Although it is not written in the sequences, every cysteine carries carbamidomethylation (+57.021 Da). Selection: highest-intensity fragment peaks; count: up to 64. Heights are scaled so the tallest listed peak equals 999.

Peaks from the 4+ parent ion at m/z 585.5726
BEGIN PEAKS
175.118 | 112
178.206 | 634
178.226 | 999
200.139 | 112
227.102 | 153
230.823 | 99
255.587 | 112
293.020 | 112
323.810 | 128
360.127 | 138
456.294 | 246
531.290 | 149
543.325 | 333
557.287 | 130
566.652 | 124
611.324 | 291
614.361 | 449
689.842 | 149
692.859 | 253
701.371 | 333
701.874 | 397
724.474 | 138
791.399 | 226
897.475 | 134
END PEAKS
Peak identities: y1 +R 175.118 | y4 +PAL 456.294 | y5 +S 543.325 | y6 +A 614.361 | b6 724.474 | b10^2 611.324 | b11^2 +Y 692.859
Best candidate: RLVELLMHNDYK[GG]VASPALR [good, 90%]
Mods: a diglycine remnant of ubiquitin on K12 | Formula: C103H171N31O29S | Share of listed intensity explained: 31% | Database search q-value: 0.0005 | From protein: Importin subunit alpha-7 (KPNA6, O60684) | Protein's organism: Homo sapiens | Neutral mass: 2338.261 Da | Residues the ladder does not order: R1-L6, M7-D10, K12-V13, P16-L18

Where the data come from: Organism of origin: Homo sapiens. Conditions of this sample: strain: HEK293T; material: cells; genotype: mysterin wild type overexpression; extract: K-ε-GG ubiquitin remnant peptide enrichment. Digest: trypsin. Note that the data were acquired on Orbitrap Fusion Lumos with HCD fragmentation.